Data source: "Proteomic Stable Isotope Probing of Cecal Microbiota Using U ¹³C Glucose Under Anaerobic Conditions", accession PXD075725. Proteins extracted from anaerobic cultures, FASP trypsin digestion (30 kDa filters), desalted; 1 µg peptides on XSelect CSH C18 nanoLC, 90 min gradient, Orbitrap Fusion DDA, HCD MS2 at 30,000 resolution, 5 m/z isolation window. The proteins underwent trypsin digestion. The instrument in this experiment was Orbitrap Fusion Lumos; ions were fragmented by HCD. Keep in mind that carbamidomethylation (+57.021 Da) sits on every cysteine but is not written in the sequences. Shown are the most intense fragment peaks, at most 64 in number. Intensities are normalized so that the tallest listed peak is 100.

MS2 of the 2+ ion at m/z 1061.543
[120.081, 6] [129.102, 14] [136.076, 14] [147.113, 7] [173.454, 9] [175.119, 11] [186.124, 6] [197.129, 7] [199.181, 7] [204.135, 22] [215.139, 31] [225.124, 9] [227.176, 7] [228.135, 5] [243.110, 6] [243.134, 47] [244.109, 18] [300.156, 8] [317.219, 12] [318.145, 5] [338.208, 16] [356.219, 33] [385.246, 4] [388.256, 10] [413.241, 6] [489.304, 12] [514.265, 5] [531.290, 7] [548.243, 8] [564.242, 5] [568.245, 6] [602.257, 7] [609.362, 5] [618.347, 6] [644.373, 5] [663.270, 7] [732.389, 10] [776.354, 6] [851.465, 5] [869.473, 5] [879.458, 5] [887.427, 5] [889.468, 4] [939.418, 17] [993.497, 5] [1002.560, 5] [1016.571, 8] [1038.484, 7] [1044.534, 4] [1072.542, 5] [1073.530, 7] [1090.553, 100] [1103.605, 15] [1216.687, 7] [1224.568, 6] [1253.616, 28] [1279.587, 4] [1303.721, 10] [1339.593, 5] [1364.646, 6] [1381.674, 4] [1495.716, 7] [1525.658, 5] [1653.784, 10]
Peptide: EILLGTNQYPNFNETALGK [very high, 99%]
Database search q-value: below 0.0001
Fragment assignments:
[120.081, 6][F immonium] [129.102, 14][y1-H2O] [136.076, 14][Y immonium] [147.113, 7][y1] [173.454, 9][?] [175.119, 11][?] [186.124, 6][y2-H2O] [197.129, 7][?] [199.181, 7][int IL-CO] [204.135, 22][y2] [215.139, 31][a2] [225.124, 9][b2-H2O] [227.176, 7][int IL] [228.135, 5][?] [243.110, 6][int NQ] [243.134, 47][b2] [244.109, 18][?] [300.156, 8][?] [317.219, 12][y3] [318.145, 5][?] [338.208, 16][b3-H2O] [356.219, 33][b3] [385.246, 4][int LLGT] [388.256, 10][y4] [413.241, 6][?] [489.304, 12][y5] [514.265, 5][?] [531.290, 7][?] [548.243, 8][?] [564.242, 5][?] [568.245, 6][?] [602.257, 7][int PNFNE] [609.362, 5][b6-H2O] [618.347, 6][y6] [644.373, 5][?] [663.270, 7][?] [732.389, 10][y7] [776.354, 6][?] [851.465, 5][b8-H2O] [869.473, 5][b8] [879.458, 5][y8] [887.427, 5][?] [889.468, 4][?] [939.418, 17][?] [993.497, 5][y9] [1002.560, 5][?] [1016.571, 8][?] [1038.484, 7][?] [1044.534, 4][?] [1072.542, 5][y10-H2O] [1073.530, 7][y10-NH3] [1090.553, 100][y10] [1103.605, 15][?] [1216.687, 7][?] [1224.568, 6][?] [1253.616, 28][y11] [1279.587, 4][?] [1303.721, 10][?] [1339.593, 5][?] [1364.646, 6][y12-NH3] [1381.674, 4][y12] [1495.716, 7][y13] [1525.658, 5][?] [1653.784, 10][y15]